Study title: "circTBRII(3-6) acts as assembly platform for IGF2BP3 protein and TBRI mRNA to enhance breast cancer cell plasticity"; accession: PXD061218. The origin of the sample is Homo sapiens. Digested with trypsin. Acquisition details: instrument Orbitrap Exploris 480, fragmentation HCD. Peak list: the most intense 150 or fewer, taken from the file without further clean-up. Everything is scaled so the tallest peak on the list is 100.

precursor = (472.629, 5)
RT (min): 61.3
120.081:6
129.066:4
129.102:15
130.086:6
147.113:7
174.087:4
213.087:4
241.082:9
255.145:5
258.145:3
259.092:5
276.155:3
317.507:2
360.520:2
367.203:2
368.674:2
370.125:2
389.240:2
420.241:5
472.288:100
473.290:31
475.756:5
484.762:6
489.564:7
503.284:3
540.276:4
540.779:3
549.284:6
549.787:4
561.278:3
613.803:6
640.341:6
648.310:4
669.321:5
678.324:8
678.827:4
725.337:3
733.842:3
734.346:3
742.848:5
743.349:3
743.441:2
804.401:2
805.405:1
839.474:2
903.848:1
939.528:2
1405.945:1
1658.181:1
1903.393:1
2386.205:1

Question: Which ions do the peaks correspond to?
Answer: y1-18 129.102, int(EE-18) 241.082, y11^2+ 678.324, y1 147.113, immonium F 120.081, y9^2+ 549.284, y10^2+ 613.803, y5 640.341, y1-17 130.086, y8^2+ 484.762, y11-18^2+ 669.321, y7^2+ 420.241, y8-18^2+ 475.756, int(EE) 259.092, y12^2+ 742.848, a2 174.087, y11^2+ M+1 678.827, y9-18^2+ 540.276, y9^2+ M+1 549.787, int(FREQ) 561.278, y4 503.284, y12-18^2+ M+1 734.346, y12^2+ M+1 743.349, y12-18^2+ 733.842, y2-18 258.145, y2 276.155, y9-18^2+ M+1 540.779, y7 839.474, y3 389.240

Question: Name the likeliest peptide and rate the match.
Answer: NSFREQLEEEEEAKHNLEK, confident

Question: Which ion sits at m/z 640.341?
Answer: It is y5 at m/z 640.341: the last 5 residues (HNLEK), charge 1+.

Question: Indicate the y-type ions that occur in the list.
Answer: y1, y2, y3, y4, y5, y7, y8, y9, y10, y11 and y12.

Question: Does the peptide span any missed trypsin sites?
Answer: 2, located after R4 and K14.

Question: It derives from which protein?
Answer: Myosin-9 (MYH9, P35579), residues 1339 to 1357.